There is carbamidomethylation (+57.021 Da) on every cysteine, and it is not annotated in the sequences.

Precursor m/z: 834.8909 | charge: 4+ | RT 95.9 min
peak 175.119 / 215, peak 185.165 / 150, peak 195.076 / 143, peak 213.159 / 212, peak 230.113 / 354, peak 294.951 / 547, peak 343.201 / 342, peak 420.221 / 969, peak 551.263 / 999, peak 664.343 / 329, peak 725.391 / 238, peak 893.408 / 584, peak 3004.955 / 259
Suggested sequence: TQLLESMTDEVAQLVLADNEDQNDLMGTSR (prob. 0.60)
Observed mass: 3335.534 Da
Marked peaks: 175.119 [y1] | 420.221 [y4] | 551.263 [y5] | 664.343 [y6] | 893.408 [y8] | 230.113 [b2] | 343.201 [b3] | 185.165 [internal LV-CO] | 213.159 [internal LV]

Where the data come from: This one is from Mycobacterium tuberculosis TBR27. Sample details: material: inner membrane domain fraction; medium: Middlebrook 7H9 with OADC. Proteins were proteolysed with trypsin. Instrument for these spectra: Q Exactive.